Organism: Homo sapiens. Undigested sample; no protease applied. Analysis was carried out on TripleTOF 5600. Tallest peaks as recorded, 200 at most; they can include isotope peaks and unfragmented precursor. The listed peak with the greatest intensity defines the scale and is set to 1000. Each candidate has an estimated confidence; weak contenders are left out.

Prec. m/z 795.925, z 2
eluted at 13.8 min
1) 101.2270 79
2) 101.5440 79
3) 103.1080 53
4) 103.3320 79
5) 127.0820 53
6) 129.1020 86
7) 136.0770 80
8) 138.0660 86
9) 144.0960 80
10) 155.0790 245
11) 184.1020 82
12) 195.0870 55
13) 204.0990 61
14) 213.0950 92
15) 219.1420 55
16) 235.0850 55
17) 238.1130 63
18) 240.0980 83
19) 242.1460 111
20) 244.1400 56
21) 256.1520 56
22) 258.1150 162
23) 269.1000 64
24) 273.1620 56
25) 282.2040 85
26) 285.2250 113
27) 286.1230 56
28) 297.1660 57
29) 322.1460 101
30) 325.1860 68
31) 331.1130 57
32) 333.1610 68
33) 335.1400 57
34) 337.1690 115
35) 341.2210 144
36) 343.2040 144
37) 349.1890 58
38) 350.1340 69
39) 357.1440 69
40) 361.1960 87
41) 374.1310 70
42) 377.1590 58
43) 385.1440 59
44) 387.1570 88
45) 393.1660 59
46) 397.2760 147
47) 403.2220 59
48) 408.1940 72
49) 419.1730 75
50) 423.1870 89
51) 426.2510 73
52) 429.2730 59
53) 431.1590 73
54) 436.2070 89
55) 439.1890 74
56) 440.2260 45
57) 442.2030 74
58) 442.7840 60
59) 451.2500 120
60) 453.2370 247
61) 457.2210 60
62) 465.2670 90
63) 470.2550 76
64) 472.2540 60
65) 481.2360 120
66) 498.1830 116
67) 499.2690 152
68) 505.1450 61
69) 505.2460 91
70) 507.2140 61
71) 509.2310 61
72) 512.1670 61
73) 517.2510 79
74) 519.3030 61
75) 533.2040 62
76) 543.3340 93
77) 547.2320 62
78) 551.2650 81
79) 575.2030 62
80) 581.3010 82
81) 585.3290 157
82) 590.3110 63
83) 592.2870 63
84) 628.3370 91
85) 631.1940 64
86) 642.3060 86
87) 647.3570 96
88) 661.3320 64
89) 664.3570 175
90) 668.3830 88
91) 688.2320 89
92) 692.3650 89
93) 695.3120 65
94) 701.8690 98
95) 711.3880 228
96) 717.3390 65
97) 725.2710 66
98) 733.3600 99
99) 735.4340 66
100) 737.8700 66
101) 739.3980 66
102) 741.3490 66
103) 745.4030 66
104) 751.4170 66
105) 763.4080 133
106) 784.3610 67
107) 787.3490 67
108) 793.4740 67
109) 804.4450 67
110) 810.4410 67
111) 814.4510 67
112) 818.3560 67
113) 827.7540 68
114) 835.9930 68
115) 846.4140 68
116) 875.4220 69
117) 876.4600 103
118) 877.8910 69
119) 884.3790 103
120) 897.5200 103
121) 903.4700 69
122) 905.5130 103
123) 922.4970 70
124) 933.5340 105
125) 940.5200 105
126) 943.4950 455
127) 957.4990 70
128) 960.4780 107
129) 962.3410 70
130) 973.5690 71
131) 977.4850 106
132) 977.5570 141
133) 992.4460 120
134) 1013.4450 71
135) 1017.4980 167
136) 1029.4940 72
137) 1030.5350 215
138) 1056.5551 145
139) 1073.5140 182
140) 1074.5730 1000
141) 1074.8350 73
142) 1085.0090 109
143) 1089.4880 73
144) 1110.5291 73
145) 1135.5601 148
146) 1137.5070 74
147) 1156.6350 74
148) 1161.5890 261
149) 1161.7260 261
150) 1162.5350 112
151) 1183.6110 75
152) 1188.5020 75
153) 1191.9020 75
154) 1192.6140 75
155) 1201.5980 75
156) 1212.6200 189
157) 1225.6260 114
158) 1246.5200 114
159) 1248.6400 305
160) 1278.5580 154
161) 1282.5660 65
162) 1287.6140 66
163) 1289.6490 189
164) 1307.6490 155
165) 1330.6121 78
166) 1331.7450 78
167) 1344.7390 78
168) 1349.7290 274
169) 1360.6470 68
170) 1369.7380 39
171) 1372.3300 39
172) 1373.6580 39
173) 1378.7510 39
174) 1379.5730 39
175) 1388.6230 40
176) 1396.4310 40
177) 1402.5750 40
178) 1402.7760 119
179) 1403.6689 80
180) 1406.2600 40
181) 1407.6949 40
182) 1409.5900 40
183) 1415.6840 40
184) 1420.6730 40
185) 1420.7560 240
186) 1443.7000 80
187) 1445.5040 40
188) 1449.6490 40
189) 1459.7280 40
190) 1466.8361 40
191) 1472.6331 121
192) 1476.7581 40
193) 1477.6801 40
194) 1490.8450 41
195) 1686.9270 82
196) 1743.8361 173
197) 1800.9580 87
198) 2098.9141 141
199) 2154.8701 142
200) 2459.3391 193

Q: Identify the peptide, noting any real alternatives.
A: AVATSSPTLARTSTDL (firm, 99%)

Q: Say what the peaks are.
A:
m/z 242.15: b3
m/z 325.19: b4-H2O
m/z 343.20: b4
m/z 499.27: b6-H2O
m/z 517.25: b6
m/z 519.30: b11-H2O^2+
m/z 581.30: y11^2+
m/z 664.36: b14-NH3^2+
m/z 692.37: y6
m/z 701.87: y14-H2O^2+
m/z 745.40: y7-H2O
m/z 751.42: y15-H2O^2+
m/z 763.41: y7
m/z 810.44: b9-H2O
m/z 876.46: y8
m/z 960.48: y9-NH3
m/z 977.56: y9
m/z 1056.56: y10-H2O
m/z 1074.57: y10
m/z 1156.64: b12
m/z 1161.59: y11
m/z 1225.63: b13-H2O
m/z 1248.64: y12
m/z 1344.74: b14
m/z 1349.73: y13
m/z 1402.78: y14-H2O
m/z 1403.67: y14-NH3
m/z 1420.76: y14
m/z 1459.73: b15

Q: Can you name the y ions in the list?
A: y6, y7, y8, y9, y10, y11, y12, y13 and y14.